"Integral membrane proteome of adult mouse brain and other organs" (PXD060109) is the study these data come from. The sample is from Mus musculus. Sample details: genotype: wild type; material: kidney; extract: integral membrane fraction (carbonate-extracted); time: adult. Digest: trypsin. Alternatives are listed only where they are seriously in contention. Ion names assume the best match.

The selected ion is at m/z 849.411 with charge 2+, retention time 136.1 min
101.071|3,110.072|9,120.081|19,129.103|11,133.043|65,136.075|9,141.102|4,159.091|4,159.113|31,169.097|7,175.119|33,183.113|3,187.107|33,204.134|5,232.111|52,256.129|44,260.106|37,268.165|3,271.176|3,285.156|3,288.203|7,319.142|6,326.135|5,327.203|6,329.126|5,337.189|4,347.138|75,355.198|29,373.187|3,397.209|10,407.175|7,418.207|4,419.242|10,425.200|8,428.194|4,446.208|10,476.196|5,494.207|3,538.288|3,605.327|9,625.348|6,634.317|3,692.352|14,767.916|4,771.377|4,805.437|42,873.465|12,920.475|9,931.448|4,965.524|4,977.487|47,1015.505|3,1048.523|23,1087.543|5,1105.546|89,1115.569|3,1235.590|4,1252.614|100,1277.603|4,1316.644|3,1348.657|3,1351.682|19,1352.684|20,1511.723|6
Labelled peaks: 1252.614 = y11+; 1105.546 = y10+; 347.138 = b3+; 133.043 = imm. C(cam); 232.111 = int VC[+57.0215]-CO; 977.487 = y8+; 805.437 = y6+; 260.106 = int VC[+57.0215]; 175.119 = y1+; 187.107 = b2+; 159.113 = a2+; 1048.523 = y9+; 1352.684 = y12+ isotope; 120.081 = imm. F; 1351.682 = y12+; 692.352 = y5+; 419.242 = y3+; 446.208 = b4+; 605.327 = y4+; 288.203 = y2+; 169.097 = b2-H2O+; 407.175 = int C[+57.0215]VF; 319.142 = a3+; 1511.723 = y13+; 329.126 = b3-H2O+; 1087.543 = y10-H2O+; 159.091 = imm. W; 428.194 = b4-H2O+; 1235.590 = y11-NH3+; 271.176 = y2-NH3+
Best hit: SVC[+57.0215]VFGAGDLSWMLR
Chance of being right: 99%
PTMs: carbamidomethylation on C3; Theoretical neutral mass: 1696.8065 Da; Intensity explained: 77%; Backbone bonds with an ion: 12 of 14; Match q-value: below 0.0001; Species: Mus musculus; Measured neutral mass: 1696.807 Da